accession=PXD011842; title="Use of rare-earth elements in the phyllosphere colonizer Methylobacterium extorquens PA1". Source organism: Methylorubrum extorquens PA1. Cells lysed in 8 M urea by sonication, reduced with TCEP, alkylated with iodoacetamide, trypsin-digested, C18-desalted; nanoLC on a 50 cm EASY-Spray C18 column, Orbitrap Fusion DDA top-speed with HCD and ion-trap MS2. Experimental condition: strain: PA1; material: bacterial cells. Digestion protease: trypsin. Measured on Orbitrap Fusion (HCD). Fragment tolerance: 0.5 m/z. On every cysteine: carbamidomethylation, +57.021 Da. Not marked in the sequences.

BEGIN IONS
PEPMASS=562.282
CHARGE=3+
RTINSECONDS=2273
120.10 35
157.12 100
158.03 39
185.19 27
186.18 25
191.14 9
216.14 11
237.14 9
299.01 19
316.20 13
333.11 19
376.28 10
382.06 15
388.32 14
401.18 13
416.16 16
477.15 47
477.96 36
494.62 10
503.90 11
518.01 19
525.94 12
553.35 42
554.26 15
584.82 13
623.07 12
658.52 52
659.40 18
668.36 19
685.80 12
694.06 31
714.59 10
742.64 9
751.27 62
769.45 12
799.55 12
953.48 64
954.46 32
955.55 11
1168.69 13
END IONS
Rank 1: ALNAFTNPSTN[+0.9840]SYKR
Probability: 0.95
Other contenders: none found
Chemical formula: C73H113N21O25; Calculated monoisotopic mass: 1683.8216 Da; Intensity explained: 60%; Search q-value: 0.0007; From protein: Glutamine synthetase (glnA, A0A1S1P5A7); Location: 308-322; Organism: Methylorubrum extorquens; Residues the ladder does not order: A1-L2, T6-N7, P8-S9, S12-R15
Peaks accounted for: 553.35 y4, 668.36 y5, 769.45 y6, 953.48 y8, 477.15 y8(2+), 1168.69 y10, 584.82 y10(2+), 658.52 y11(2+), 694.06 y12(2+), 751.27 y13(2+), 185.19 b2, 157.12 a2 or y1-H2O, 120.10 F immonium, 554.26 y4 isotope, 954.46 y8 isotope